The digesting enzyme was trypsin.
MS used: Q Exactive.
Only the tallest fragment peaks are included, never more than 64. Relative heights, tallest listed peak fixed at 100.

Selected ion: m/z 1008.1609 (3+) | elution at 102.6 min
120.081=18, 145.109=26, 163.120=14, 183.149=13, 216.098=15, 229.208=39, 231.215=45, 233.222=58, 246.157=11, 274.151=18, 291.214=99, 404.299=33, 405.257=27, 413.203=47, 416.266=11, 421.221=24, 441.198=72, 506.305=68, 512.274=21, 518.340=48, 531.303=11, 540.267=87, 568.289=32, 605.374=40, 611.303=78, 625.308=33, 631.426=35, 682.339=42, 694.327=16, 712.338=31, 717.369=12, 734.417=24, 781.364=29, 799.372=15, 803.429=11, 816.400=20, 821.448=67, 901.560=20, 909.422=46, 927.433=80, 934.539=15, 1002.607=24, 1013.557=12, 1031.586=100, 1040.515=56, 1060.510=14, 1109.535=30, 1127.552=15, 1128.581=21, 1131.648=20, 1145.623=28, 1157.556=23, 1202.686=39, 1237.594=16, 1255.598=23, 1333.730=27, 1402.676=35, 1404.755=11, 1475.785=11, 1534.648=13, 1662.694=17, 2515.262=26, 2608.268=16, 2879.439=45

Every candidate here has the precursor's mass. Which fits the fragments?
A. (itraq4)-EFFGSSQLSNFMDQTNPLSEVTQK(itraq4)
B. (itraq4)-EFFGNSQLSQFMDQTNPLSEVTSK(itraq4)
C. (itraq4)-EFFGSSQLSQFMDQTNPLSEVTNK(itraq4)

Option C.

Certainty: 99%
Annotation: 291.214 is y1 +K(itraq4) | 405.257 is y2 +N | 506.305 is y3 +T | 605.374 is y4 +V | 734.417 is y5 +E | 821.448 is y6 +S | 934.539 is y7 +L | 1031.586 is y8 +P | 1145.623 is y9 +N | 274.151 is b1 +(itraq4)-E | 421.221 is b2 +F | 568.289 is b3 +F | 625.308 is b4 +G | 712.338 is b5 +S | 799.372 is b6 +S | 927.433 is b7 +Q | 1040.515 is b8 +L | 1127.552 is b9 +S | 1255.598 is b10 +Q | 1402.676 is b11 +F | 803.429 is y6-H2O | 694.327 is b5-H2O | 781.364 is b6-H2O | 909.422 is b7-H2O | 1109.535 is b9-H2O | 1237.594 is b10-H2O | 246.157 is a1 | 216.098 is int(SQ) | 120.081 is imm. F | 145.109 is whole tag